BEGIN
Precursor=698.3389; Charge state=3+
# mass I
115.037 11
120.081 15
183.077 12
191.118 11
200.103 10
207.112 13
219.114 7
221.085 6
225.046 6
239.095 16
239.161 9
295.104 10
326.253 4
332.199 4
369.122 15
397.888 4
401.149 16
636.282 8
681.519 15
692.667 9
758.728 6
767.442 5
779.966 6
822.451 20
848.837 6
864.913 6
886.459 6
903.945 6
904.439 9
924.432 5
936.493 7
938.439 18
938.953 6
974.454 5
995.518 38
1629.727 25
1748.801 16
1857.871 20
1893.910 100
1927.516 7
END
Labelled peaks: 822.451 y7, 903.945 y16++, 1893.910 y17 +S, 200.103 b2 +AQ, 1629.727 b15, 938.953 y17-NH3++, 183.077 b2-NH3, 692.667 parent-NH3+++, 120.081 F immonium, 904.439 y16++ isotope
Top candidate: AQSLTTGQEGFIPFNFVAK with a calcium ion in place of two protons (+37.947 Da); the site is not settled
ID confidence: 30%
Also possible: -

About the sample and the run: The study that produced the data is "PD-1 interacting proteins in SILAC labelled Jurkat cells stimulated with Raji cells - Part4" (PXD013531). Organism of origin: Homo sapiens. Recorded for this sample: strain: Jurkat T cells with heavy-labelled Raji B cells; material: PD-1-OST affinity-purified complexes from cell lysate; extract: Strep-Tactin affinity purification. The sample was digested using trypsin. Source instrument: Orbitrap Fusion Lumos. These are deconvoluted peaks, so an ion of higher charge, the precursor included, can appear at its 1+ m/z.